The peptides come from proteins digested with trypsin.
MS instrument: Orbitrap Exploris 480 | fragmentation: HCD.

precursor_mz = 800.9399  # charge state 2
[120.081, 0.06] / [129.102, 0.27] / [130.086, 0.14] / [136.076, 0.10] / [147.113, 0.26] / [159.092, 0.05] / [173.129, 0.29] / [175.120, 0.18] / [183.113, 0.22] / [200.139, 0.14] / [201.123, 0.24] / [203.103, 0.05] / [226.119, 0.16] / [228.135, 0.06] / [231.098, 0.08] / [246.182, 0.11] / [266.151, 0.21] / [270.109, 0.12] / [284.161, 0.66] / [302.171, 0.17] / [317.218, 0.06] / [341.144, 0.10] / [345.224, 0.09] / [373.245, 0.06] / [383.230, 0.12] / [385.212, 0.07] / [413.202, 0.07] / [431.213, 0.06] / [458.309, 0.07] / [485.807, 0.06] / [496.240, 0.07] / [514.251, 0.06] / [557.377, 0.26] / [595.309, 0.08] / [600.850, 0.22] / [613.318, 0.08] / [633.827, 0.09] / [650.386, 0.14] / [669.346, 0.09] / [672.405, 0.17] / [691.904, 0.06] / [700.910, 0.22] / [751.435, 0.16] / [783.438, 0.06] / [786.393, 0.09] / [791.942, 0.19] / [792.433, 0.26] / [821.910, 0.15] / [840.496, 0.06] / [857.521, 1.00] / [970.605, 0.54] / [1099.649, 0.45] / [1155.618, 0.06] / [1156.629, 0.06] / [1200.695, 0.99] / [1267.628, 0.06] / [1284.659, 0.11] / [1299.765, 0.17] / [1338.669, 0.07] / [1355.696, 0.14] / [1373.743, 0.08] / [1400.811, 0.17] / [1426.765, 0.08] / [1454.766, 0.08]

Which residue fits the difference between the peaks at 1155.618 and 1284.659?
Here the gap is 129.041, a match for glutamate (E) with its residue mass of 129.043.

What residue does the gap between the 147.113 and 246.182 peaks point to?
They sit 99.069 apart, and that matches valine (V) (residue mass 99.068).

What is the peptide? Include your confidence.
1. QVETLRLWEEAVK (99%)

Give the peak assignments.
129.102,y1-18
147.113,y1
792.433,parent-17^2
200.139,a2
130.086,y1-17
1355.696,b11
246.182,y2
1284.659,b10
669.346,b11-18^2
633.827,b10-18^2
1454.766,b12
1373.743,y11
1426.765,a12
1338.669,b11-17
317.218,y3
1267.628,b10-17
840.496,b7
1156.629,b9 iso1
228.135,b2
1155.618,b9
159.092,immonium W
Another precursor seems to contribute: VTTVTEIGKDVIGLR, charge 2, m/z 800.97; its peaks: y1 175.120, b2 201.123, b3 302.171, y3 345.224, y4 458.309, y5 557.377, y6 672.405, y8 857.521, y9 970.605, y10 1099.649, y11 1200.695, y12 1299.765, y13 1400.811